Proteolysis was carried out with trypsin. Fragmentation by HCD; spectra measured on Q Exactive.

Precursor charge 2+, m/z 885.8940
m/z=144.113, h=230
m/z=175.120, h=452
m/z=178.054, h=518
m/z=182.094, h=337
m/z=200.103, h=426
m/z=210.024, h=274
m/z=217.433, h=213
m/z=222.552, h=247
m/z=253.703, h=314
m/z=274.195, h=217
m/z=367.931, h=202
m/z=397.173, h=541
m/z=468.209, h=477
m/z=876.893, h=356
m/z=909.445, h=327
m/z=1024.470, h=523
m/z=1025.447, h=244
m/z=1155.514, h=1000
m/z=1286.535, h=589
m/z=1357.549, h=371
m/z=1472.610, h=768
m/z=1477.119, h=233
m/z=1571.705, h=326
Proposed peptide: QAVDAMMDNQETYVR
Probability: 99%
Other candidates: -
PTMs: none
Molecular formula: C72H115N21O27S2
Precursor error: +1.2 ppm
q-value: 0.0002
Order not shown by the fragments: Q1-A2, D4-A5, N9-V14
Ion assignments:
mz,ion
175.120,y1
182.094,b2-H2O
200.103,b2
397.173,b4-NH3
468.209,b5-NH3
876.893,p-H2O 2+
909.445,y7
1024.470,y8
1155.514,y9
1286.535,y10
1472.610,y12
1571.705,y13